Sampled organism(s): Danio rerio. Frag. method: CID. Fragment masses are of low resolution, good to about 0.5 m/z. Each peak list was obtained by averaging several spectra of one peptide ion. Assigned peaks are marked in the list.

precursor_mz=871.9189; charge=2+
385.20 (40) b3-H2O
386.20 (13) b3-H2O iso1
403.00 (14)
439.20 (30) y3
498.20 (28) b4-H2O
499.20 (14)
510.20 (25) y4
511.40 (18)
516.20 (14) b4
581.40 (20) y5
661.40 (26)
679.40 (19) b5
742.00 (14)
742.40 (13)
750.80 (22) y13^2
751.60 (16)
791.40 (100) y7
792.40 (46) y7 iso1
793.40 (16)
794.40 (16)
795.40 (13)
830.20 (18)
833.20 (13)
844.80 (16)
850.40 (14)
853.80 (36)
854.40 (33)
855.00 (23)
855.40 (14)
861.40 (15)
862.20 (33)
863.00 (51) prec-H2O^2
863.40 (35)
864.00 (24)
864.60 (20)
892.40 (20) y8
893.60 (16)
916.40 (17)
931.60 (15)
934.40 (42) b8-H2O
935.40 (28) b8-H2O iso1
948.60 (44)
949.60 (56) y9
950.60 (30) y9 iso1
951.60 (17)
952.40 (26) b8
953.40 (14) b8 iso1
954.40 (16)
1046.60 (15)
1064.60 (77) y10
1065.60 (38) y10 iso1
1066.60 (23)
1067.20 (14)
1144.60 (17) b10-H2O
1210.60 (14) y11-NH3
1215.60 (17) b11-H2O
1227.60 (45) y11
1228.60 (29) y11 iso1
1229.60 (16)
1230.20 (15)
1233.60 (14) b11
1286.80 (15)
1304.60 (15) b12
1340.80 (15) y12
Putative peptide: ELC(cam)LYDGTPLAAYEK
Reliability: 99%
Formula: C78H119N17O26S
Theoretical neutral mass: 1741.8233 Da
Bond coverage: 10 of 14
Stretches of unproven order: E1-L2, P9-L10, Y13-K15